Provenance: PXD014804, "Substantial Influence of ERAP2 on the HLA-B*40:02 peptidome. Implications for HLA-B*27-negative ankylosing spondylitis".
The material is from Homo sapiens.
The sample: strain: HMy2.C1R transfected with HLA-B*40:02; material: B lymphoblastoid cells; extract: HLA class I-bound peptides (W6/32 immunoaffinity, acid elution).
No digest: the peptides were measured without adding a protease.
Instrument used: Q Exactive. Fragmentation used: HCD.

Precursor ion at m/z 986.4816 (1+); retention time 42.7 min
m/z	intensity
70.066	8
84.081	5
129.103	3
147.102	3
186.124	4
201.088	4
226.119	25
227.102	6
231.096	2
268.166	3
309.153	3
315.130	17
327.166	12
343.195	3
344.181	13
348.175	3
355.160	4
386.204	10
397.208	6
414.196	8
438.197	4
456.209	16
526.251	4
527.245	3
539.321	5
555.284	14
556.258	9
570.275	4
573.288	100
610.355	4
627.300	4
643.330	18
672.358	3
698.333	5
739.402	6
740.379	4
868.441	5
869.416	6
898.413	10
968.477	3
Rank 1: AENVPQTEV
Probability: 99%
Chemical formula: C41H67N11O17
Calculated monoisotopic mass: 985.4716 Da
Matched intensity: 68%
Bond coverage: 5 of 8
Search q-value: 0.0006
Protein: E3 ubiquitin-protein ligase HECTD1 (HECTD1, Q9ULT8)
Position in protein: 1432-1440
Peak annotations: imm P = 70.066 | b2 = 201.088 | int(PQ) = 226.119 | int(TE) = 231.096 | int(PQT-18) = 309.153 | b3 = 315.130 | int(PQT) = 327.166 | y3 = 348.175 | a4 = 386.204 | b4 = 414.196 | int(PQTE) = 456.209 | y5-18 = 555.284 | y5-17 = 556.258 | y5 = 573.288 | y6 = 672.358 | b8 = 869.416 | y8-17 = 898.413 | prec-18 = 968.477